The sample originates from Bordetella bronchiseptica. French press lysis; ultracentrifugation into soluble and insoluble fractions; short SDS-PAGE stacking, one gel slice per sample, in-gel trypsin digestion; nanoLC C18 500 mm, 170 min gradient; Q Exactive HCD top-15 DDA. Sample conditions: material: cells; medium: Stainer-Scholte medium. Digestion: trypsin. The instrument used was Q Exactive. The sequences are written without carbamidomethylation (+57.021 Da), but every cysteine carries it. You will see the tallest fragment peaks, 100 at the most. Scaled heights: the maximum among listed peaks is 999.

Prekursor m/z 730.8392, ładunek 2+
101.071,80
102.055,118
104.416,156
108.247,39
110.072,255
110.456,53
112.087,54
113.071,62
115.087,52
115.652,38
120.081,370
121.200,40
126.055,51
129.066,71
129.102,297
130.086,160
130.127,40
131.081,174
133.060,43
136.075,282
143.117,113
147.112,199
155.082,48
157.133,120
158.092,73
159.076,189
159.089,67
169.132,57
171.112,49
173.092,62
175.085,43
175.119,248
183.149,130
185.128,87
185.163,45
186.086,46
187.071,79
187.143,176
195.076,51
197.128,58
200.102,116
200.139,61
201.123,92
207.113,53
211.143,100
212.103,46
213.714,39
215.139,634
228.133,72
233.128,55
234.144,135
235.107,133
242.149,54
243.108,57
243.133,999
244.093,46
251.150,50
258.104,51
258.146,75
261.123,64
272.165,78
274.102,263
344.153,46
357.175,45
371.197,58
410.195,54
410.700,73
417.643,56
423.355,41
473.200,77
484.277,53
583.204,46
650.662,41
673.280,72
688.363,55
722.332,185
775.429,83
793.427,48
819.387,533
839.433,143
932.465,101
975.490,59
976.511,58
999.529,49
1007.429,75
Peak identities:
147.112  y1+
234.144  y2+
839.433  y7+
159.076  b2+
274.102  b3+
129.102  y1-H2O+
130.086  y1-NH3+
775.429  y7-CH4SO+
976.511  y9-CH4SO+
131.081  a2+
120.081  imm(F)
136.075  imm(Y)
Peptide candidates:
1. SADFSNPYM[Oxidation]VVSK (prob. 0.90)
Modified residues: oxidation on M9
Monoisotopic mass: 1459.6653 Da
Cleavages seen: 5 of 12
Species: Bordetella bronchiseptica
Neutral mass: 1459.664 Da
Stretches of unproven order: S1-A2, F4-N6, P7-V11